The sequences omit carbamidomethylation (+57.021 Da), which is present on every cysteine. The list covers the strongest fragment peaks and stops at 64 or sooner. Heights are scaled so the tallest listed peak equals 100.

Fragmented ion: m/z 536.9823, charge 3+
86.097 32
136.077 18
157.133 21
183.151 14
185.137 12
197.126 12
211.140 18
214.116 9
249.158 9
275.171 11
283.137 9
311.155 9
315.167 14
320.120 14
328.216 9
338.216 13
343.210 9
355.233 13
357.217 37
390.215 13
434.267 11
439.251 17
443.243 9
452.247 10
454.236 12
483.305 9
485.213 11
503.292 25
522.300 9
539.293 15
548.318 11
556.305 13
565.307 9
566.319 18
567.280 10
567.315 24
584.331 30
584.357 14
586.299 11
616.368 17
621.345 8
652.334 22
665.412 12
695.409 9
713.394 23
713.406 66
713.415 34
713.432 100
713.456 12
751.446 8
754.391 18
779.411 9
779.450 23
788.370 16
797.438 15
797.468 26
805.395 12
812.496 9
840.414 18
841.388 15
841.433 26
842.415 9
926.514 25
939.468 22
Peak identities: 275.171 is y3, 503.292 is y5, 616.368 is y6, 713.415 is y7, 357.217 is y7++, 812.496 is y8, 926.514 is y9, 355.233 is b3, 584.331 is b5, 797.438 is b7, 695.409 is y7-H2O, 566.319 is b5-H2O, 567.315 is b5-NH3, 779.450 is b7-H2O, 315.167 is int. TVN, 439.251 is int. PIID, 86.097 is imm L/I
Possible peptides:
- QLLQTVNVPIIDGAK (99%)
Modifications: none
Monoisotopic mass: 1607.9247 Da
Error: +0.3 ppm
Backbone bonds with an ion: 8 of 14
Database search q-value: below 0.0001
Protein's organism: Homo sapiens
Measured neutral mass: 1607.925 Da
Order not shown by the fragments: Q1-L3, Q4-T5, I11-D12, G13-K15

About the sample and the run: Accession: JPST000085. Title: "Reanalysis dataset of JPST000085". Sample: Homo sapiens. Recorded for this sample: strain: 585A1 induced pluripotent stem cell line; material: cells. The proteins had been digested by trypsin. Analysis was carried out on TripleTOF 5600.